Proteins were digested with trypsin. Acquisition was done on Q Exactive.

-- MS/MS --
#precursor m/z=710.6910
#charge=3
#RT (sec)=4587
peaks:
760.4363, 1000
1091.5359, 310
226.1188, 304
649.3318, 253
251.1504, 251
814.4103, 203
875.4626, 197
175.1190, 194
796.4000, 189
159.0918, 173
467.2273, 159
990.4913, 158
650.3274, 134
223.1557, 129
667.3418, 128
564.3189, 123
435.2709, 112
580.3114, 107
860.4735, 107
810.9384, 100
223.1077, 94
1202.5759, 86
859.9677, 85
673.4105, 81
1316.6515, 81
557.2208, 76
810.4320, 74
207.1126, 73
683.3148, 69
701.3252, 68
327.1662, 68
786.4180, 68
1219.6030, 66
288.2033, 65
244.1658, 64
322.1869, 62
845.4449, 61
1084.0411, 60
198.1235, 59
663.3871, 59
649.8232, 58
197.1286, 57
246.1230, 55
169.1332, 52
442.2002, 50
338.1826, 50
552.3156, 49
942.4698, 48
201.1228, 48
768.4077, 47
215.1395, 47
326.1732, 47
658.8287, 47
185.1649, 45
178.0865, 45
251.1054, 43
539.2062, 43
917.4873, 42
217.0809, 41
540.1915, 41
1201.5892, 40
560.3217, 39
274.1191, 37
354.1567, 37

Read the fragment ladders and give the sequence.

The precursor has m/z 710.6910 and charge 3+, which gives a neutral mass of 2129.051 Da.

y ladder from the C-terminus, baseline water + proton = 19.018:
y1 175.1190: +156.1012 = R
y2 322.1869: +147.0679 = F
y3 435.2709: +113.0840 = L/I
y4 564.3189: +129.0480 = E
y5 663.3871: +99.0682 = V
y6 760.4363: +97.0492 = P
y7 875.4626: +115.0263 = D
y8 990.4913: +115.0287 = D
y9 1091.5359: +101.0446 = T
y10 1219.6030: +128.0671 = Q
y11 1316.6515: +97.0485 = P
Step from the final y ion to the whole peptide (MH+): 813.41 = a stretch that the mass alone does not identify

b series read N-terminus first; origin at a proton (1.007):
b2 251.1504: +250.1431 = maybe H + L/I; order not shown
b3 338.1826: +87.0322 = S
b4 467.2273: +129.0447 = E
b5 580.3114: +113.0841 = L/I
b6 667.3418: +87.0304 = S
b7 814.4103: +147.0685 = F

Reading, N- to C-terminus: {250.1431}SELSFPQTDDPVELFR (unresolved stretches are given as masses). Leu and Ile weigh the same, so both are written L.

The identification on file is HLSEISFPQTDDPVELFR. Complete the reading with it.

250.1431: HL, 250.143 by calculation
Peptide mass: 2129.043 Da (calculated).

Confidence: high, 99%
Peak labels: 175.1190 (y1), 322.1869 (y2), 435.2709 (y3), 564.3189 (y4), 663.3871 (y5), 760.4363 (y6), 875.4626 (y7), 990.4913 (y8), 1091.5359 (y9), 1219.6030 (y10), 1316.6515 (y11), 658.8287 (y11++), 251.1504 (b2), 338.1826 (b3), 467.2273 (b4), 580.3114 (b5), 667.3418 (b6), 814.4103 (b7), 1201.5892 (y10-H2O), 1202.5759 (y10-NH3), 649.8232 (y11-H2O++), 649.3318 (b6-H2O), 796.4000 (b7-H2O), 223.1557 (a2), 552.3156 (a5), 786.4180 (a7), 169.1332 (internal PV-CO), 197.1286 (internal PV), 198.1235 (internal PQ-CO), 201.1228 (internal LS), 217.0809 (internal SE), 226.1188 (internal PQ), 326.1732 (internal PVE), 327.1662 (internal PQT), 557.2208 (internal PQTDD)